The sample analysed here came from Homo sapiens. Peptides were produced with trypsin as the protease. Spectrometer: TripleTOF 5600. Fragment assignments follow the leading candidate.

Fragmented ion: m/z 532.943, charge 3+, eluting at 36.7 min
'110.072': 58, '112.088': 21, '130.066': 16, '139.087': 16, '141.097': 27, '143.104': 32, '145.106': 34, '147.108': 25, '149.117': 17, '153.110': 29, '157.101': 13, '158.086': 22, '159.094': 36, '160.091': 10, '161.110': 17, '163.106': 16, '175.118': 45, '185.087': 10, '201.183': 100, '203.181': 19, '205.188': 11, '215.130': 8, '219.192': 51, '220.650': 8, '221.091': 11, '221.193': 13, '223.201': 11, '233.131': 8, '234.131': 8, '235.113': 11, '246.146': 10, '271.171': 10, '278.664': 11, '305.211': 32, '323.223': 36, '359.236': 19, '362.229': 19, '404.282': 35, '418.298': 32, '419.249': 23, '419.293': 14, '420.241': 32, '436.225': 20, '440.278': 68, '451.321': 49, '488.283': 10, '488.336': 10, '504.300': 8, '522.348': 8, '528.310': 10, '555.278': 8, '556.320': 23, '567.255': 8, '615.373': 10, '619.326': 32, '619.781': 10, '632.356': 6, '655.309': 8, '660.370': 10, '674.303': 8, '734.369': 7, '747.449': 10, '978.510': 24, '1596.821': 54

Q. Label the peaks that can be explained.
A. 175.12 is y1 +R, 359.24 is y3 +AL, 488.28 is y4 +E, 619.33 is y5 +M, 978.51 is b5, 555.28 is b6++ +M, 619.78 is b7++ +E, 655.31 is b8++ +A, 271.17 is y2-NH3, 660.37 is b3-NH3, 112.09 is immonium R-NH3, 159.09 is immonium W, 305.21 is cleaved tag

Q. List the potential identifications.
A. (itraq8)-SREWDMEALR, probability 98%

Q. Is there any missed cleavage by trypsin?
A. 1, after R2.

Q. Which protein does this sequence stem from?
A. Cytoskeleton-associated protein 4 (CKAP4, Q07065), residues 302 to 311.

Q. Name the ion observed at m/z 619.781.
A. That's b7++ at m/z 619.781, in other words the first 7 residues (SREWDME), charge 2+.

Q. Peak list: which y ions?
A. y1, y3, y4 and y5.